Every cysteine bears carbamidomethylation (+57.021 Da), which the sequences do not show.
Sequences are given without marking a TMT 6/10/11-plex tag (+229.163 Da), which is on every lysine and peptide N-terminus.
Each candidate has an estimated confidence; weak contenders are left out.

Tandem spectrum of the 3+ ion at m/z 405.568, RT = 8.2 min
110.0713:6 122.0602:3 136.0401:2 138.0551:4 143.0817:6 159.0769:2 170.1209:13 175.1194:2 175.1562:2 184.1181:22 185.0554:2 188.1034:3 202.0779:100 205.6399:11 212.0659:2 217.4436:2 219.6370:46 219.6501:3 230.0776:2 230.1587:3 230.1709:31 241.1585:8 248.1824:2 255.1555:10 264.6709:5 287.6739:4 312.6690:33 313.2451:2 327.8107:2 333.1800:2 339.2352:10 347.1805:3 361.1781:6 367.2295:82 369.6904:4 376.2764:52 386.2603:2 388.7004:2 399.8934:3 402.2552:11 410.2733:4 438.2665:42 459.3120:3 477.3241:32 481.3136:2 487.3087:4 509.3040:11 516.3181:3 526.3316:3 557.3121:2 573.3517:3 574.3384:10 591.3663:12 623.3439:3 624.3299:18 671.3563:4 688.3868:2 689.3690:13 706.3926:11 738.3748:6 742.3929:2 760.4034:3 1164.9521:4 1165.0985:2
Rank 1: HAAN(deam)NTK (very high)
Chemical formula: C46[13C]8H89N13[15N]2O16
Calculated monoisotopic mass: 1213.6821 Da
Matched intensity: 69%
Ions assigned: 376.2764 [y1]; 477.3241 [y2]; 591.3663 [y3]; 706.3926 [y4]; 367.2295 [b1]; 184.1181 [b1++]; 438.2665 [b2]; 219.6370 [b2++]; 509.3040 [b3]; 255.1555 [b3++]; 624.3299 [b4]; 312.6690 [b4++]; 738.3748 [b5]; 369.6904 [b5++]; 459.3120 [y2-H2O]; 230.1587 [y2-H2O++]; 573.3517 [y3-H2O]; 574.3384 [y3-NH3]; 287.6739 [y3-NH3++]; 688.3868 [y4-H2O]; 689.3690 [y4-NH3]; 760.4034 [y5-NH3]; 361.1781 [b5-NH3++]; 339.2352 [a1]; 410.2733 [a2]; 481.3136 [a3]; 399.8934 [parent-NH3+++]; 143.0817 [internal AA]; 230.0776 [internal N(deam)N]; 110.0713 [H immonium]; 230.1709 [cleaved tag]

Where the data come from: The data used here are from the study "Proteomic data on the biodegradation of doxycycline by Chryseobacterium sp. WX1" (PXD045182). Sample organism: Chryseobacterium sp. P567. Sample details: strain: WX1; material: cells; time: 24 h; medium: doxycycline degradation medium. Digestion protease: trypsin. Fragmentation: HCD; instrument: Orbitrap Exploris 480.